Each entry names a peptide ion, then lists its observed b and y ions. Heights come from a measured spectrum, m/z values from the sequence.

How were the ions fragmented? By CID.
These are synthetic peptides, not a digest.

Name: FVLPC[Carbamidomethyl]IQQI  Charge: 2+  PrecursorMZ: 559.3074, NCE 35
247.14 36 b2
260.16 9 y2
360.23 45 b3
388.22 36 y3
501.30 5 y4
617.31 9 b5
730.40 68 b6
758.39 100 y6
858.45 23 b7
871.47 14 y7
986.51 18 b8

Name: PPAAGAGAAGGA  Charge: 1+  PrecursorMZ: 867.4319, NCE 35
266.15 8 b3
275.14 1 y4
337.19 21 b4
394.21 20 b5
403.19 1 y6
465.25 33 b6
474.23 2 y7
522.27 18 b7
531.25 20 y8
593.30 67 b8
602.29 20 y9
664.34 100 b9
673.33 16 y10
721.36 37 b10
770.38 53 y11
778.38 16 b11

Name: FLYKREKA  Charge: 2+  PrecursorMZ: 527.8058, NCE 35
218.15 3 y2
261.16 12 b2
397.73 37 y6++
424.22 2 b3
454.27 17 y7++
483.28 100 b7++
503.29 9 y4
631.39 15 y5
708.42 2 b5
794.45 41 y6
837.46 6 b6